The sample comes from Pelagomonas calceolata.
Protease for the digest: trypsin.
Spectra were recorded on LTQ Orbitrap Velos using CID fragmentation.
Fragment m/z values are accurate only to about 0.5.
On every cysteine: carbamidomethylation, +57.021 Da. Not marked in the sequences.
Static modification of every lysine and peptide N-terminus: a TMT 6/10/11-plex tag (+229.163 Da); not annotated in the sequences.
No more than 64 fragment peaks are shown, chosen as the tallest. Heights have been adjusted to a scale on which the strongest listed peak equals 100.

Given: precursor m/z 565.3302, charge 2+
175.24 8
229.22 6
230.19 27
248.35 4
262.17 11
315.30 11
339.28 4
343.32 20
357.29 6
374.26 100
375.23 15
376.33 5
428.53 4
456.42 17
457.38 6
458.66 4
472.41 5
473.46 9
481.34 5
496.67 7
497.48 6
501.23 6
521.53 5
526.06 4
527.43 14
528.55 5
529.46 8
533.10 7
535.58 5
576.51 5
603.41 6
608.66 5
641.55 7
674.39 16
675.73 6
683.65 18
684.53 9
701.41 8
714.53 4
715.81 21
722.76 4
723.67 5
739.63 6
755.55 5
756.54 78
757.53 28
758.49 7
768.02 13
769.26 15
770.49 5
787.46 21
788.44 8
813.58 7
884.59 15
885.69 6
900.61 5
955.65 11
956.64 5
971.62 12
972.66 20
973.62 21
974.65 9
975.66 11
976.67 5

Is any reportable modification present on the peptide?
No, there is none to report.

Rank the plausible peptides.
{"LLANDGAAR": "confident, 99%"}

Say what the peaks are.
y1	175.24
y2-NH3	229.22
a1	315.30
b1	343.32
y4-NH3	357.29
y4	374.26
y4 M+1	375.23
a2	428.53
b2	456.42
b2 M+1	457.38
b3	527.43
b3 M+1	528.55
y6	603.41
b4	641.55
y7	674.39
b5	756.54
b5 M+1	757.53
y8	787.46
y8 M+1	788.44
b6	813.58
b7	884.59
b7 M+1	885.69
b8	955.65
b8 M+1	956.64

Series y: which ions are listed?
y1, y4, y6, y7 and y8.